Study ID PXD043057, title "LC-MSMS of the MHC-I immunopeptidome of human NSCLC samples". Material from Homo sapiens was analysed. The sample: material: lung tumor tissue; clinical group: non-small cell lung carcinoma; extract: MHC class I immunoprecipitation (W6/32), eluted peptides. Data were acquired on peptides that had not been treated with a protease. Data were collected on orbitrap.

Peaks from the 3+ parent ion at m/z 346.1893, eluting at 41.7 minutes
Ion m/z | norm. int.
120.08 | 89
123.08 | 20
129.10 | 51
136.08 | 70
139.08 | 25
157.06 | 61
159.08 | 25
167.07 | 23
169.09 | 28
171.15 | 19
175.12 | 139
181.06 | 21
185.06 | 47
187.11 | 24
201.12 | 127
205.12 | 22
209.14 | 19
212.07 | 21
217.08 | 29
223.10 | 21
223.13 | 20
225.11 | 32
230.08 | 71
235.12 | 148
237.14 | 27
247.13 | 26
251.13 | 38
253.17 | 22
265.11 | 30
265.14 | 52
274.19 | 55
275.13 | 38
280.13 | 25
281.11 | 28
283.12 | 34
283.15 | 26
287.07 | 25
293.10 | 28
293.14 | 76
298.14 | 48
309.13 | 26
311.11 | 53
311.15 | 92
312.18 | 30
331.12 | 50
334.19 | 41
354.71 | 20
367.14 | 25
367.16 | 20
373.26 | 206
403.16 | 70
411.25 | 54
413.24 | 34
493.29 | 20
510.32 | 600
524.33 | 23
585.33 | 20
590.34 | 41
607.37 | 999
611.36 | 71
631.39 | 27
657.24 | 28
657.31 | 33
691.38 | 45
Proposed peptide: SNDIPHVVR
Reliability: high
Formula: C44H73N15O14
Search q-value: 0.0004
From protein: WD repeat-containing protein 36 (WDR36, Q8NI36)
Residues: 24-32
Taxon: Homo sapiens
Marked peaks: y1 = 175.12 | b2-NH3 = 185.06 | int HV-CO = 209.14 | int ND = 230.08 | int PH = 235.12 | int HV = 237.14 | y2 = 274.19 | int PHV = 334.19 | y3 = 373.26 | y4-NH3 = 493.29 | y4 = 510.32 | y5-NH3 = 590.34 | y5 = 607.37